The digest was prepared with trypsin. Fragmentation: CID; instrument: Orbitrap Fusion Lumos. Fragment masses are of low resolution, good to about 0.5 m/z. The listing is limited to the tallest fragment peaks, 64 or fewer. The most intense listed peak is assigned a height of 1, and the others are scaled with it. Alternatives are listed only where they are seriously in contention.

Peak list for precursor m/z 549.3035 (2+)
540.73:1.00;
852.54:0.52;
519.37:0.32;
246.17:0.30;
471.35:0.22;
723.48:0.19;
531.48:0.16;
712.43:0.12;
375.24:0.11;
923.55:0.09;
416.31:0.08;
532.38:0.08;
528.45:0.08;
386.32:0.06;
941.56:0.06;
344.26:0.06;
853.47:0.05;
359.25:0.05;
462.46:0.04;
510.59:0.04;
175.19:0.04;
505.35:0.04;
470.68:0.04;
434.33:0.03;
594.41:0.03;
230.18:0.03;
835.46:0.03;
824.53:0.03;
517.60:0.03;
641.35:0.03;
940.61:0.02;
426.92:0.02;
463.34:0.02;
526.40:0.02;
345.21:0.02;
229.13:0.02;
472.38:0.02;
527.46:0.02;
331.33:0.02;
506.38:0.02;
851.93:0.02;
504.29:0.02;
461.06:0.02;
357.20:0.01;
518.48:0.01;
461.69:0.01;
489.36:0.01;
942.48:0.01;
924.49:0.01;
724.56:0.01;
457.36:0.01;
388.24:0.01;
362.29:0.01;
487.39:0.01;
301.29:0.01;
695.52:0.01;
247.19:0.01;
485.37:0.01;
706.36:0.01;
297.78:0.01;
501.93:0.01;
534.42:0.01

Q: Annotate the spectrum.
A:
* 540.73 = parent-H2O++
* 852.54 = b5+
* 246.17 = y2+
* 723.48 = b4+
* 712.43 = y6+
* 375.24 = y3+
* 923.55 = b6+
* 386.32 = b1+
* 853.47 = b5+ iso1
* 175.19 = y1+
* 594.41 = b3+
* 835.46 = b5-NH3+
* 824.53 = a5+
* 641.35 = y5+
* 924.49 = b6+ iso1
* 724.56 = b4+ iso1

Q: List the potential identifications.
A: [+229.1629]-RAHEEAR
Confidence: fairly high

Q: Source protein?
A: Bromodomain-containing protein 4 (BRD4, O60885), residues 1274 to 1280.

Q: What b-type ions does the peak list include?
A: b1, b3, b4, b5 and b6.

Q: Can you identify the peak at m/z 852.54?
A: That peak, m/z 852.54, is b5+: the first 5 residues (RAHEE), charge 1+.